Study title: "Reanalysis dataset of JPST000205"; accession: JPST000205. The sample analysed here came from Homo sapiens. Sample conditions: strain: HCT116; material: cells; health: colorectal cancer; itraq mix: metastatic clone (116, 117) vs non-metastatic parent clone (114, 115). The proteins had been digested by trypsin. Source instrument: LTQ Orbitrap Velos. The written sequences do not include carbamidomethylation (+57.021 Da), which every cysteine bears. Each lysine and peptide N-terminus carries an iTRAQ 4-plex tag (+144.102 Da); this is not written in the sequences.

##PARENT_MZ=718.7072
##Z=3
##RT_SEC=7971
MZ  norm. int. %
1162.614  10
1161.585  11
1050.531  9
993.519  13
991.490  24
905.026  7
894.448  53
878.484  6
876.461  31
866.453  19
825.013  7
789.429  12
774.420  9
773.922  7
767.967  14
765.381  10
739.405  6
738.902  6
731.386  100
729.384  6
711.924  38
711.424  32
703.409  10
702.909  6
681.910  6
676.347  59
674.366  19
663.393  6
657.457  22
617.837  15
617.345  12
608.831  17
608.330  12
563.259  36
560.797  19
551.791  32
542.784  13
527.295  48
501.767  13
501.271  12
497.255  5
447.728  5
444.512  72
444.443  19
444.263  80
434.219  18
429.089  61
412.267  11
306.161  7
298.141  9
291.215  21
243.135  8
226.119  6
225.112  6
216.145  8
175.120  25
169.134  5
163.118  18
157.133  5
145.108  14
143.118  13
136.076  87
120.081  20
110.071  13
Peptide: APVDFGYVGIDSILEQMR, 99%
Chemical formula: C94[13C]3H152N23[15N]O29S
Precursor error: +2.3 ppm
Backbone bonds with an ion: 16 of 17
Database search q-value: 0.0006
Observed mass: 2153.100 Da
Order not fixed by the main ion series: P2-V3
Assigned peaks:
m/z 175.120: y1
m/z 306.161: y2
m/z 434.219: y3
m/z 563.259: y4
m/z 676.347: y5
m/z 789.429: y6
m/z 876.461: y7
m/z 991.490: y8
m/z 1161.585: y10
m/z 216.145: b1
m/z 412.267: b3
m/z 527.295: b4
m/z 674.366: b5
m/z 731.386: b6
m/z 894.448: b7
m/z 993.519: b8
m/z 1050.531: b9
m/z 866.453: a7
m/z 243.135: LE internal
m/z 120.081: immonium F
m/z 136.076: immonium Y